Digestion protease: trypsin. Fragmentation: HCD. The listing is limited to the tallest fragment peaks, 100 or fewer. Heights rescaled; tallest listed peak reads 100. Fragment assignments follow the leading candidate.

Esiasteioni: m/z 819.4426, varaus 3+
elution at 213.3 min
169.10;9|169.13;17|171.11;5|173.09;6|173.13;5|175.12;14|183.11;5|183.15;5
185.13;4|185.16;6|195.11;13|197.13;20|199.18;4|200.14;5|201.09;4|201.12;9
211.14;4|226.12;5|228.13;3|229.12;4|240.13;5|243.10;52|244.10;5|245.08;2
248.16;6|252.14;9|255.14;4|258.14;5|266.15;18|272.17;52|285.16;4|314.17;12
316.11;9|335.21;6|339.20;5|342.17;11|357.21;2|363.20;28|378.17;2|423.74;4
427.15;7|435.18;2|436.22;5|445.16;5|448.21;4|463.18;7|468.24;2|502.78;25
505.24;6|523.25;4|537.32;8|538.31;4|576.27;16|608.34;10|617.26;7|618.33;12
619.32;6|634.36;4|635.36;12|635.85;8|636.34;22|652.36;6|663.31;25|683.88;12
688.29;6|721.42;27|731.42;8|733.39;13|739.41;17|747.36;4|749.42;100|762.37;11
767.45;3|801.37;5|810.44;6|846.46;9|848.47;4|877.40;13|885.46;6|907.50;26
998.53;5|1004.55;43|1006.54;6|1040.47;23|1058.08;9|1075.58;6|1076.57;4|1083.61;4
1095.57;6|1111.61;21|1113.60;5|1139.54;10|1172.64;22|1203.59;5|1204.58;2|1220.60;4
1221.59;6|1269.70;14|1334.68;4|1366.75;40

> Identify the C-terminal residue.
Residue: arginine (R).

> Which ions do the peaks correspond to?
175.12,y1 +R
272.17,y2 +P
739.41,y7
810.44,y8 +A
907.50,y9 +P
1004.55,y10 +P
502.78,y10^2
1075.58,y11 +A
1172.64,y12 +P
1269.70,y13 +P
1366.75,y14 +P
683.88,y14^2
1058.08,y22^2
243.10,b2 +[+42.0106]-AE
342.17,b3 +V
255.14,y2-NH3
731.42,y15-H2O^2
314.17,a3
240.13,internal-APA
252.14,internal-PPG
266.15,internal-PPA
339.20,internal-PAAV
363.20,internal-PPPA
436.22,internal-PPGPS
523.25,internal-PPGPSS

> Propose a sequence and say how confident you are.
  [+42.0106]-AEVPPGPSSLLPPPAPPAPAAVEPR (confidence 99%)
Probable second peptide in the scan: VASTENGIIFGNIVYDVSGAASDR/3 at m/z 819.08, with b2 171.11, b3 258.14, y4 448.21, y6 576.27, y7 663.31, y8 762.37, y9 877.40, b9 885.46, y10 1040.47, y11 1139.54, b12 1203.59